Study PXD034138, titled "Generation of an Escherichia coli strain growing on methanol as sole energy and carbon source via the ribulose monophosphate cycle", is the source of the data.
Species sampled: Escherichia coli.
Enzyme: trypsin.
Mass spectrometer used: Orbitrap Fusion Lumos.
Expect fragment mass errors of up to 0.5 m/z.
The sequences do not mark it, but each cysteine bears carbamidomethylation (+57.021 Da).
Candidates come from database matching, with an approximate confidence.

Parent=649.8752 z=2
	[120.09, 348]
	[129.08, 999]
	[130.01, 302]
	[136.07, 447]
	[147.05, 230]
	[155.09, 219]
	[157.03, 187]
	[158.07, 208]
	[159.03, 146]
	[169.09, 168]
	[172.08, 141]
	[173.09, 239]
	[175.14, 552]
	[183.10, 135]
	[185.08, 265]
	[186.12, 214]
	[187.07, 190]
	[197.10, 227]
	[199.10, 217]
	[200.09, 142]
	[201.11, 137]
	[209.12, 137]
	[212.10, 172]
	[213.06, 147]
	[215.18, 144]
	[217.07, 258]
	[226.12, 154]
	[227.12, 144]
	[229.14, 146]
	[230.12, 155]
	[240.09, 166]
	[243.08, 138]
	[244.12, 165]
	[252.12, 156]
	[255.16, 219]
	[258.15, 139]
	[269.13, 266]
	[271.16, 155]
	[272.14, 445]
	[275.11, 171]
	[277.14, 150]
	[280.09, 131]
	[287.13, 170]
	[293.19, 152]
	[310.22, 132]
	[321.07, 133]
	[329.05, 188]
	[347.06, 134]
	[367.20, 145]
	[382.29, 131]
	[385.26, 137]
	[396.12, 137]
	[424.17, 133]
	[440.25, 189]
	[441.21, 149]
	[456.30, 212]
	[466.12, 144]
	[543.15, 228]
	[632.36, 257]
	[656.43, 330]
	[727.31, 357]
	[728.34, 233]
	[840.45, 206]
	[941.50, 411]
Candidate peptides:
#1 ATGQTLALSAIPR [very strong]
Mods: none | Chemical formula: C56H99N17O18 | Share of listed intensity explained: 32% | Order not shown by the fragments: A1-T2
Assigned peaks: y1 = 175.14, y2 = 272.14, y3 = 385.26, y4 = 456.30, y5 = 543.15, y6 = 656.43, y7 = 727.31, y8 = 840.45, y9 = 941.50, b2 = 173.09, b3 = 230.12, y1-H2O = 157.03, y1-NH3 = 158.07, y2-NH3 = 255.16, y3-H2O = 367.20, b2-H2O = 155.09, b3-H2O = 212.10